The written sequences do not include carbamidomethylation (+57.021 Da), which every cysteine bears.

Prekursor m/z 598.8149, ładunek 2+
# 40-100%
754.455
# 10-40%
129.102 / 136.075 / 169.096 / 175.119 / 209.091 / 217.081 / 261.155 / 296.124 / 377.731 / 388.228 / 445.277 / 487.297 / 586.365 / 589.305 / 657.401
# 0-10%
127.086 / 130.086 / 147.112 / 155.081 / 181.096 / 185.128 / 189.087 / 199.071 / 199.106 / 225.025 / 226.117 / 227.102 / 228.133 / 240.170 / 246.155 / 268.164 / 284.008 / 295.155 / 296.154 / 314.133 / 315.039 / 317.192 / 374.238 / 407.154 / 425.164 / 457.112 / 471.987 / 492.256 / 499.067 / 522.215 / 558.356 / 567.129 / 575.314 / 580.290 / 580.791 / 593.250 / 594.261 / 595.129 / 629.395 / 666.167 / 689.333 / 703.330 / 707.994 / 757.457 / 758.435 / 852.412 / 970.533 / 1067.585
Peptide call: EPSEPAVVAAAR [confident, 99%]
Modified residues: none
Monoisotopic mass: 1195.6197 Da
Precursor error: -3.7 ppm
Share of listed intensity explained: 58%
Backbone bonds with an ion: 11 of 11
Protein match: DNA-3-methyladenine glycosylase (MPG, P29372)
Position in protein: 250-261
Taxon: Homo sapiens
Precursor neutral mass: 1195.615 Da
Annotation:
175.12,y1+
246.16,y2+
317.19,y3+
388.23,y4+
487.30,y5+
586.37,y6+
657.40,y7+
754.46,y8+
377.73,y8++
970.53,y10+
1067.59,y11+
227.10,b2+
314.13,b3+
209.09,b2-H2O+
296.12,b3-H2O+
425.16,b4-H2O+
522.22,b5-H2O+
593.25,b6-H2O+
199.11,a2+
169.10,PA internal
189.09,SE-CO internal
199.07,SE-H2O internal
217.08,SE internal
268.16,PAV internal

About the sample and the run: Sample: Homo sapiens. MS2 fragmentation method: HCD.